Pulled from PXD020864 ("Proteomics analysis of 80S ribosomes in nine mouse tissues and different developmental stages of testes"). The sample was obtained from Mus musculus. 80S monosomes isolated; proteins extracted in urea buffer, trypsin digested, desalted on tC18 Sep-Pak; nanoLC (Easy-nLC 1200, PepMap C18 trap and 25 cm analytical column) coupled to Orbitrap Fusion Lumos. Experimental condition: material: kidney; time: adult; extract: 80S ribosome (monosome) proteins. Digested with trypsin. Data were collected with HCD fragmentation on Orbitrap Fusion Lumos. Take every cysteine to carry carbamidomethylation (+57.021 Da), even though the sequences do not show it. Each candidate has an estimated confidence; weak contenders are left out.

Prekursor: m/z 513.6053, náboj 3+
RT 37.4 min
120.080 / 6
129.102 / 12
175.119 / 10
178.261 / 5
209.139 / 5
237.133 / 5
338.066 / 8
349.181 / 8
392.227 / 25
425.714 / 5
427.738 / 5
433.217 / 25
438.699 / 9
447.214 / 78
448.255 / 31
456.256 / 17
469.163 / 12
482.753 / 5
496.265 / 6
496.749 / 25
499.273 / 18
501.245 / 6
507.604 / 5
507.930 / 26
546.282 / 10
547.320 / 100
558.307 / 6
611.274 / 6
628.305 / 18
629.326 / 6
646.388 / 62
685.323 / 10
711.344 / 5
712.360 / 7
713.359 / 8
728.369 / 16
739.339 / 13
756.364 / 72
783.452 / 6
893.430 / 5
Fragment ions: 175.119 = y1+ +R; 349.181 = y3+ +SS; 448.255 = y4+ +V; 547.320 = y5+ +V; 646.388 = y6+ +V; 783.452 = y7+ +H; 392.227 = y7++; 456.256 = y9++ +GA; 628.305 = b5+; 685.323 = b6+ +G; 756.364 = b7+ +A; 893.430 = b8+ +H; 447.214 = b8++; 496.749 = b9++ +V; 546.282 = b10++ +V; 611.274 = b5-NH3+; 739.339 = b7-NH3+; 438.699 = b8-NH3++; 728.369 = a7+; 507.604 = p-H2O+++; 507.930 = p-NH3+++; 209.139 = internal HV-CO; 237.133 = internal HV
Hits:
  [Carbamyl]-RLAEDGAHVVVSSR: 70%
  other: 30%